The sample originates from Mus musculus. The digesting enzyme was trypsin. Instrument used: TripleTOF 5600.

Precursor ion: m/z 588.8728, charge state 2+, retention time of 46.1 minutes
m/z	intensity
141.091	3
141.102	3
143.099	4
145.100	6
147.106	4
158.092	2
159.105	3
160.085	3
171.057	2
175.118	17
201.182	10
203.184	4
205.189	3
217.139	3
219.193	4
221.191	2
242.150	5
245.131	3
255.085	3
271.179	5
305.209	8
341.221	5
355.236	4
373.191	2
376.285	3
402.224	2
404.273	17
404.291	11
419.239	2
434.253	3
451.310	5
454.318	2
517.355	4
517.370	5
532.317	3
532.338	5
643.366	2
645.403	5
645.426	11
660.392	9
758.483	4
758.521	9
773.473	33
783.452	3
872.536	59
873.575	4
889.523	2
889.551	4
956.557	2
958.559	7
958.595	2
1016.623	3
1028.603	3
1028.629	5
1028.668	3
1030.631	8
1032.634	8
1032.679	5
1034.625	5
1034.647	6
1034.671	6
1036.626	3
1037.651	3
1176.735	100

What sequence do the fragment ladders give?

A neutral mass of 1175.731 Da follows from the precursor at m/z 588.8728 with charge 2+.

Reading from the C-terminal end, the y series starts at water plus a proton (19.018):
y1 175.118: +156.100 = R
y3 419.239: +244.121 = possibly F + P, or L/I + M
y4 532.338: +113.099 = L/I
y5 660.392: +128.054 = Q
y6 773.473: +113.081 = L/I
MH+ exceeds the last y ion by 403.27, corresponding to V with the terminal +304.21

b ladder as read from the N-terminus, with a proton (1.007) as the base:
b2 517.370: +516.363 = possibly L/I + V, after taking off the terminal +304.21
b3 645.426: +128.056 = Q
b4 758.521: +113.095 = L/I
b5 889.551: +131.030 = M
Interval from the last b ion to the full peptide (MH+ less H2O): 269.18 = possibly L/I + R

The complement of y 175.118 lies 113.08 from b 889.551: L/I

Peptide match [iTRAQ8plex]-VLQLMLR; calc. mass 1175.737 Da. The mass differences alone cannot distinguish L from I.

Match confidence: confident
Interpreted peaks: y1-NH3 (158.092) | y1 (175.118) | y2-NH3 (271.179) | internal LQL (355.236) | internal QLM (373.191) | a1 (376.285) | y3-NH3 (402.224) | y3 (419.239) | b2 (517.370) | y4 (532.338) | y5-NH3 (643.366) | b3 (645.426) | y5 (660.392) | b4 (758.521) | y6 (773.473) | b5-NH3 (872.536) | b5 (889.551)